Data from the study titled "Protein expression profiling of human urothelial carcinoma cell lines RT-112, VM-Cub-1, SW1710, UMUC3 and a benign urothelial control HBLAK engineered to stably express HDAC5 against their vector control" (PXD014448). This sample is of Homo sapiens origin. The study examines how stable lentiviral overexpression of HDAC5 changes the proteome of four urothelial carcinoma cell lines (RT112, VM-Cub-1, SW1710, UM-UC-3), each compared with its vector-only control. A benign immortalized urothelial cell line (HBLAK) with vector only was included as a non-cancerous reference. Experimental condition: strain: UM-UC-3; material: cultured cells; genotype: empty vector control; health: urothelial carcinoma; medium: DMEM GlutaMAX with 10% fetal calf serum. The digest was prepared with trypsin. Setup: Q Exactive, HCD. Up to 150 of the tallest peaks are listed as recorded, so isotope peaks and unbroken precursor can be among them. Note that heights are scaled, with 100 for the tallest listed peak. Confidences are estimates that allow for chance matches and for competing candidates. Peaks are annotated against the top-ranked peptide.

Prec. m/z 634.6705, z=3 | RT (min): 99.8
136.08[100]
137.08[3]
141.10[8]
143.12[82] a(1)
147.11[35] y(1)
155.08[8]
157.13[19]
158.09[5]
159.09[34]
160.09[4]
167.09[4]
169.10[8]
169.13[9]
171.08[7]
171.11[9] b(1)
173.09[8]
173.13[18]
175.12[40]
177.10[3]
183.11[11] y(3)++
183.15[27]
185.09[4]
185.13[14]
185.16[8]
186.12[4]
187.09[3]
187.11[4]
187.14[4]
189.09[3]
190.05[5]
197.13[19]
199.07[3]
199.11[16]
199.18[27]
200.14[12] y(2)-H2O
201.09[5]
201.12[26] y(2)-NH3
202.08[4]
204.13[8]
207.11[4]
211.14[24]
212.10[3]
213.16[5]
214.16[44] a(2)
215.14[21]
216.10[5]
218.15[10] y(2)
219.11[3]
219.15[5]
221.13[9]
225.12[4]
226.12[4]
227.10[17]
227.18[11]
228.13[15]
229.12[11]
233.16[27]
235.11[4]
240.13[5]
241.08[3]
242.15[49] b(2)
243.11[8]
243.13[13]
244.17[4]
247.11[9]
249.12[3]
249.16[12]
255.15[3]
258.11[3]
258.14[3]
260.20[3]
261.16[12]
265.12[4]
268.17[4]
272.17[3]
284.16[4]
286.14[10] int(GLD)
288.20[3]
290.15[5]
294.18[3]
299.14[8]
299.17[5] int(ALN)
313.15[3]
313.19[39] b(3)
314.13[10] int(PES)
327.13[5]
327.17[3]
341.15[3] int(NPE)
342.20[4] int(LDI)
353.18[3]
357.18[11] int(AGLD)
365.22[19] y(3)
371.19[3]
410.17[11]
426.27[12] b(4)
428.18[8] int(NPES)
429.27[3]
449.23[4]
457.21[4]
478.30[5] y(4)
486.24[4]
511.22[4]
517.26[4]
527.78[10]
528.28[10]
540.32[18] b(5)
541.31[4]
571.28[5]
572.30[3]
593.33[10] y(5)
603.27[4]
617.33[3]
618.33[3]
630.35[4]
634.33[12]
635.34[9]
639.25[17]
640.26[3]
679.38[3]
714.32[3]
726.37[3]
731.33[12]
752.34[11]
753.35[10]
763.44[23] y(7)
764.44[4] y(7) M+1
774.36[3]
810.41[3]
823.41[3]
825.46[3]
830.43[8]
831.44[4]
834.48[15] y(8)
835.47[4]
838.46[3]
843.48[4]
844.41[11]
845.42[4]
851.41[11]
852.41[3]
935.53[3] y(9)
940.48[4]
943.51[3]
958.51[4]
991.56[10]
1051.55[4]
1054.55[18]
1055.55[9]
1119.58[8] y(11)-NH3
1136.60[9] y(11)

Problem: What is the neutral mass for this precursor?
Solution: The expression (m/z − 1.00728) × 3 evaluates to 1900.990 Da.

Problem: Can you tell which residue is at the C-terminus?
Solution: Residue: lysine (K).

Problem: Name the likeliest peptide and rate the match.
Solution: [+57.0215]-LAALNPESNTAGLDIFAK
How sure: 0.90
Alternative assignments: -

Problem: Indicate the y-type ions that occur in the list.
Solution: y1, y2, y3, y4, y5, y7, y8, y9 and y11.

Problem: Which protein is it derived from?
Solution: Chloride intracellular channel protein 1 (CLIC1, O00299), residues 96 to 113.

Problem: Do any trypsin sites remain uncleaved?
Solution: Zero.

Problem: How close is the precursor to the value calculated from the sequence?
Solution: Theory gives m/z 634.6704; the error is then +0.1 ppm.